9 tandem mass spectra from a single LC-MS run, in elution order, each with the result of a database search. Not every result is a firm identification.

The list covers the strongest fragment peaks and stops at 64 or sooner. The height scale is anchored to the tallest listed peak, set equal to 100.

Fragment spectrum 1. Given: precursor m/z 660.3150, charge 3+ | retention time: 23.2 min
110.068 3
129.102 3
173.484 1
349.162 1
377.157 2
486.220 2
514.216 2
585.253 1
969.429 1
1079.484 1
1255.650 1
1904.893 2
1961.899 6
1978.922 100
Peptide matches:
- [-17.0265]-QGAHHAAGQAGKELQNAHNG - 0.60
- none of these - 0.40
Measured neutral mass: 1977.923 Da
Annotation: 377.157 [b(4)] | 514.216 [b(5)] | 585.253 [b(6)] | 969.429 [b(11)] | 349.162 [a(4)] | 486.220 [a(5)] | 1978.922 [parent] | 110.068 [Imm-H]

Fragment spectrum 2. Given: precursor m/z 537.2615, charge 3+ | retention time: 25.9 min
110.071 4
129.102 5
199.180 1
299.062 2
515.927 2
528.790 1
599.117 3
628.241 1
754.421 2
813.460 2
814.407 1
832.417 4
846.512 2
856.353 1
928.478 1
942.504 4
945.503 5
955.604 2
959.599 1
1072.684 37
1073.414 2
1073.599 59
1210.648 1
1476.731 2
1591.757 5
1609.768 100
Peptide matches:
- M[+15.9949]DHLDIDHNKKID - 0.90
Molecular formula: C67H108N20O24S
Share of listed intensity explained: 45%
Measured neutral mass: 1608.763 Da
Order not shown by the fragments: M1-H3, L4-D5, I6-D7, H8-I12
Annotation: 754.421 [y(6)] | 1210.648 [y(10)] | 628.241 [b(5)] | 856.353 [b(7)] | 1476.731 [b(12)] | 515.927 [parent-64^3] | 1609.768 [parent] | 110.071 [Imm-H]

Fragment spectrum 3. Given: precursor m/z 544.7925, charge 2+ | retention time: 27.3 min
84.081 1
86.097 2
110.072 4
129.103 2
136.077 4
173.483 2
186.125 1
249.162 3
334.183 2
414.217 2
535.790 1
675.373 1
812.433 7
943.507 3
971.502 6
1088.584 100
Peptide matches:
- YLHSEKNVV - 0.90
Molecular formula: C49H77N13O15
Share of listed intensity explained: 22%
Measured neutral mass: 1087.570 Da
Order not shown by the fragments: Y1-L2, S4-V8
Annotation: 675.373 [y(6)] | 812.433 [y(7)] | 414.217 [b(3)] | 971.502 [b(8)] | 249.162 [a(2)] | 535.790 [parent-18^2] | 84.081 [Imm-K-17] | 86.097 [Imm-L/I] | 110.072 [Imm-H] | 136.077 [Imm-Y]

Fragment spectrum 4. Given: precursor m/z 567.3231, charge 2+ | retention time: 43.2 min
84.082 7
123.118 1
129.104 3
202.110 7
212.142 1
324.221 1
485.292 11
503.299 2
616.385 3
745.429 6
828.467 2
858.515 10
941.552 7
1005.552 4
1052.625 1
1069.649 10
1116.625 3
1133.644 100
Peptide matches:
- KM[+15.9949]LELTNRL - 0.95
Molecular formula: C48H88N14O15S
Share of listed intensity explained: 84%
Measured neutral mass: 1132.632 Da
Order not shown by the fragments: T6-L9
Annotation: 503.299 [y(4)] | 616.385 [y(5)] | 745.429 [y(6)] | 858.515 [y(7)] | 1005.552 [y(8)] | 485.292 [y(4)-18] | 941.552 [y(8)-64] | 212.142 [b(2)-64] | 1133.644 [parent] | 84.082 [Imm-K-17]

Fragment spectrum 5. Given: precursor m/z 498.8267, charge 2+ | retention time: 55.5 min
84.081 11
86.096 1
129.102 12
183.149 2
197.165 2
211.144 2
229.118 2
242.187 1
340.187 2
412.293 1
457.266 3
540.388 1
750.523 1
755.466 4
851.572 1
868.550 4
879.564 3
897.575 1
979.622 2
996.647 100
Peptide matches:
- KLGLKPLEV - 0.90
Molecular formula: C47H85N11O12
Share of listed intensity explained: 86%
Measured neutral mass: 995.639 Da
Order not shown by the fragments: G3-L4, P6-L7
Annotation: 457.266 [y(4)] | 755.466 [y(7)] | 868.550 [y(8)] | 242.187 [b(2)] | 412.293 [b(4)] | 540.388 [b(5)] | 750.523 [b(7)] | 879.564 [b(8)] | 229.118 [y(2)-18] | 851.572 [a(8)] | 996.647 [parent] | 84.081 [Imm-K-17] | 86.096 [Imm-L/I]

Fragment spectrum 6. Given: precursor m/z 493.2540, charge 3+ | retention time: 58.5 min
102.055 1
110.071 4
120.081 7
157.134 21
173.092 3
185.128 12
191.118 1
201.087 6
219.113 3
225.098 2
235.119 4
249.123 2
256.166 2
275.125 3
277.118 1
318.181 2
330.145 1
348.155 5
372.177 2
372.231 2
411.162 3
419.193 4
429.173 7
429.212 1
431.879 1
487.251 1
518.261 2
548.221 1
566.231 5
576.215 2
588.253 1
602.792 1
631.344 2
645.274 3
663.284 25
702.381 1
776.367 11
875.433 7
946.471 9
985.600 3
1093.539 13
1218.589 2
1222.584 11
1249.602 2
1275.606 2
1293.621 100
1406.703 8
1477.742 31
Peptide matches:
- ALAEFAVLPHHSEG - 0.99
Molecular formula: C67H100N18O20
Share of listed intensity explained: 96%
Measured neutral mass: 1476.740 Da
Order not shown by the fragments: H11-G14
Annotation: 429.173 [y(4)] | 566.231 [y(5)] | 663.284 [y(6)] | 776.367 [y(7)] | 875.433 [y(8)] | 946.471 [y(9)] | 1093.539 [y(10)] | 1222.584 [y(11)] | 1293.621 [y(12)] | 431.879 [y(12)^3] | 1406.703 [y(13)] | 185.128 [b(2)] | 256.166 [b(3)] | 702.381 [b(7)] | 411.162 [y(4)-18] | 548.221 [y(5)-18] | 645.274 [y(6)-18] | 429.212 [y(8)-18^2] | 602.792 [y(11)-18^2] | 1275.606 [y(12)-18] | 157.134 [a(2)] | 487.251 [parent-18^3] | 1477.742 [parent] | 173.092 [int AE-28] | 191.118 [int FA-28] | 201.087 [int AE] | 219.113 [int FA] | 225.098 [int HS] | 235.119 [int PH] | 249.123 [int EF-28] | 275.125 [int HH] | 277.118 [int EF] | 318.181 [int FAV] | 330.145 [int AEF-18] | 348.155 [int AEF] | 372.177 [int PHH] | 419.193 [int AEFA] | 588.253 [int PHHSE] | 102.055 [Imm-E] | 110.071 [Imm-H] | 120.081 [Imm-F]

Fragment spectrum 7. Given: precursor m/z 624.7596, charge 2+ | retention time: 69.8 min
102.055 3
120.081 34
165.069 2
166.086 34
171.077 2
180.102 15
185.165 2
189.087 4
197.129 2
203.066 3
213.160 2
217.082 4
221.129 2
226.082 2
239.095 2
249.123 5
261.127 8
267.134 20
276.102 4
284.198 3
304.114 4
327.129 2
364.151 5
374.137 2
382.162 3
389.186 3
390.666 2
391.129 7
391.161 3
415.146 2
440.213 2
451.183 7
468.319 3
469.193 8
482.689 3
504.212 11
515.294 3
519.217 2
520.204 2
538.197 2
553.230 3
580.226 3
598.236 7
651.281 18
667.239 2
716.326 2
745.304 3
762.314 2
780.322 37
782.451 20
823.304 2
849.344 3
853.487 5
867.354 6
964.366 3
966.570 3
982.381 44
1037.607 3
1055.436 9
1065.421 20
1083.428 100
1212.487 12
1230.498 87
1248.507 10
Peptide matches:
- IM[+15.9949]QDFESDTF - 0.99
Molecular formula: C54H77N11O21S
Share of listed intensity explained: 70%
Measured neutral mass: 1247.505 Da
Order not shown by the fragments: I1-M2
Annotation: 166.086 [y(1)] | 267.134 [y(2)] | 382.162 [y(3)] | 469.193 [y(4)] | 598.236 [y(5)] | 745.304 [y(6)] | 261.127 [b(2)] | 389.186 [b(3)] | 504.212 [b(4)] | 651.281 [b(5)] | 780.322 [b(6)] | 867.354 [b(7)] | 982.381 [b(8)] | 1083.428 [b(9)] | 249.123 [y(2)-18] | 364.151 [y(3)-18] | 451.183 [y(4)-18] | 580.226 [y(5)-18] | 197.129 [b(2)-64] | 440.213 [b(4)-64] | 716.326 [b(6)-64] | 762.314 [b(6)-18] | 849.344 [b(7)-18] | 964.366 [b(8)-18] | 1065.421 [b(9)-18] | 1055.436 [a(9)] | 1248.507 [parent] | 189.087 [int ES-28] | 203.066 [int SD] | 217.082 [int ES] | 276.102 [int M[+15.9949]Q] | 304.114 [int SDT] | 391.129 [int M[+15.9949]QD] | 391.161 [int QDF] | 520.204 [int QDFE] | 538.197 [int M[+15.9949]QDF] | 102.055 [Imm-E] | 120.081 [Imm-F]

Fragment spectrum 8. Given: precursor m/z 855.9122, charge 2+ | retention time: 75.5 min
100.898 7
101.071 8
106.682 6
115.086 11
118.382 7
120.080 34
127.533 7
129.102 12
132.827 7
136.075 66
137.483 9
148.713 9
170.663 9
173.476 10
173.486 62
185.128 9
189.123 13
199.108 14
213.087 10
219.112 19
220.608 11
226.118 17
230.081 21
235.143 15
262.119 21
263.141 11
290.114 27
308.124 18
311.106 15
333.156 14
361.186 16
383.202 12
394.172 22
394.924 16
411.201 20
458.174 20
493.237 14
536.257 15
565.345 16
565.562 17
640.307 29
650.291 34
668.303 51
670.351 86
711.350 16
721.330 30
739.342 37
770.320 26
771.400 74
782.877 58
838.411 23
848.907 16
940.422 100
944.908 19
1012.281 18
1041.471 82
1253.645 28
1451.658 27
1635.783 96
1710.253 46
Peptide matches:
- YM[+15.9949]FPSQGITPQGQIAG - 0.90
Molecular formula: C76H115N19O24S
Share of listed intensity explained: 46%
Measured neutral mass: 1709.810 Da
Order not shown by the fragments: Y1-M2, P4-Q6, G7-I8, P10-Q13, I14-A15
Annotation: 670.351 [y(7)] | 771.400 [y(8)] | 1253.645 [y(13)] | 311.106 [b(2)] | 458.174 [b(3)] | 770.320 [b(6)] | 940.422 [b(8)] | 1041.471 [b(9)] | 1451.658 [b(13)] | 1635.783 [b(15)] | 185.128 [int IA] | 199.108 [int TP] | 226.118 [int PQ] | 411.201 [int PQGQ] | 101.071 [Imm-Q] | 120.080 [Imm-F] | 136.075 [Imm-Y]

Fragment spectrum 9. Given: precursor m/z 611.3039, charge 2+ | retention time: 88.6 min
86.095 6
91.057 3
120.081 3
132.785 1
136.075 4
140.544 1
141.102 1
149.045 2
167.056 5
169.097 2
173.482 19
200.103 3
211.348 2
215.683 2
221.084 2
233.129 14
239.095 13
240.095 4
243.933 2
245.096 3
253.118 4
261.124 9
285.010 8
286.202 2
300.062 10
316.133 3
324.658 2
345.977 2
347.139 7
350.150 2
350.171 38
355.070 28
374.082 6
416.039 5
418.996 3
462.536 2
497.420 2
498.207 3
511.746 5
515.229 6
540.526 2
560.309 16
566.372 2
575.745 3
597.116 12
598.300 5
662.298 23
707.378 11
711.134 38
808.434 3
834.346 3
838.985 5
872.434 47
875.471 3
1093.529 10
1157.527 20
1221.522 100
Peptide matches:
- AQM[+15.9949]PAFPLPYA - 0.99
Molecular formula: C58H84N12O15S
Share of listed intensity explained: 34%
Measured neutral mass: 1220.593 Da
Order not shown by the fragments: A1-Q2, P4-A5, P7-L8, Y10-A11
Annotation: 253.118 [y(2)] | 350.171 [y(3)] | 560.309 [y(5)] | 707.378 [y(6)] | 875.471 [y(8)] | 200.103 [b(2)] | 347.139 [b(3)] | 515.229 [b(5)] | 662.298 [b(6)] | 872.434 [b(8)] | 498.207 [b(5)-17] | 598.300 [b(6)-64] | 808.434 [b(8)-64] | 316.133 [int M[+15.9949]PA] | 86.095 [Imm-L/I] | 120.081 [Imm-F] | 136.075 [Imm-Y]

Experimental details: The specimen is from Homo sapiens. The sample: run type: fraction series; strain: SK-N-MC expressing HLA-A*02:01; material: cells; health: Ewing sarcoma; treatment: untreated; extract: HLA class I peptides (bb7.2 immunoprecipitation); fraction: 2. The workflow contained no protease digestion step. For these measurements the instrument was Orbitrap Fusion.